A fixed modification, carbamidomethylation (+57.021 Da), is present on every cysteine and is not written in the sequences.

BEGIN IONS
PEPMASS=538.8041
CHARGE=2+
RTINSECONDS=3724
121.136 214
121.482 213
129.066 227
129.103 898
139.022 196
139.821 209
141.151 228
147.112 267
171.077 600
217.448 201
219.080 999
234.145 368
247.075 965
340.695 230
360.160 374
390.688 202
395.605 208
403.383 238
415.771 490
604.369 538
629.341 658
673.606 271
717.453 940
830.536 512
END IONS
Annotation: y1 +K 147.11 | y5 604.37 | y6 +I 717.45 | y7 +I 830.54 | y7(2+) 415.77 | b2 +MD 247.08 | b3 +I 360.16 | y1-H2O 129.10 | a2 219.08
Top candidate: MDIIESIKK
P(correct): 99%
Modifications: none
Chemical formula: C47H85N11O15S
Backbone bonds with an ion: 4 of 8
Protein's organism: Trichoplusia ni
Observed mass: 1075.594 Da

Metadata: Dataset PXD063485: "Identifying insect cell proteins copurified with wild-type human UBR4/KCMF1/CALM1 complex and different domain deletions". Species: Trichoplusia ni. The sample: strain: High Five cells; material: purified recombinant human UBR4/KCMF1/CALM1 complex with copurified insect proteins; extract: HisTrap affinity and size-exclusion purification. Proteins were proteolysed with Asp-N. Instrument = Orbitrap Exploris 480; fragmentation = HCD.